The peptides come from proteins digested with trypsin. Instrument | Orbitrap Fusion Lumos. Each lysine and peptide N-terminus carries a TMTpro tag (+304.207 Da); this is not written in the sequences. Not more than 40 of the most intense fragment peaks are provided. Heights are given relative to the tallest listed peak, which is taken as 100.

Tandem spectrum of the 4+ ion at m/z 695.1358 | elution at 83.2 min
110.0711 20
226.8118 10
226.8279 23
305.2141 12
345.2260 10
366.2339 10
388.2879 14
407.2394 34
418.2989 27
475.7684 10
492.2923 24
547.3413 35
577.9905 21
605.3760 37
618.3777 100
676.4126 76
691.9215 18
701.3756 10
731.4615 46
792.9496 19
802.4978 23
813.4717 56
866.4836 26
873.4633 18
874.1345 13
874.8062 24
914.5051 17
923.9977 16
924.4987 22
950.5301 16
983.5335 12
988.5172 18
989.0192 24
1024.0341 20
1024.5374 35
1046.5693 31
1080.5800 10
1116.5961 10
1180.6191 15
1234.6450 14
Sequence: IEALAEDFSDKHHALFLGR (confidence 99%)
PTMs: only the fixed ones; Precursor error: -0.6 ppm; Explained intensity: 85%; Bond coverage: 15 of 18; Residues whose order the peaks leave open: S9-D10, L17-R19
Annotated peaks: 618.38 b3; 676.41 y6; 813.47 y7; 731.46 b4; 605.38 y5; 1024.54 y15^2 13C; 547.34 b2; 407.24 y7^2; 1046.57 b7; 418.30 b1; 866.48 y12^2; 989.02 y14^2 13C; 492.29 y4; 802.50 b5; 924.50 y13^2 13C; 577.99 y12^3; 110.07 imm. H; 1024.03 y15^2; 792.95 y11^2; 988.52 y14^2; 691.92 y9^2; 914.51 b11^2; 924.00 y13^2; 950.53 y8; 1180.62 y18^2; 305.21 cleaved tag; 475.77 y8^2; 1080.58 y16^2; 701.38 b13^3; 345.23 y3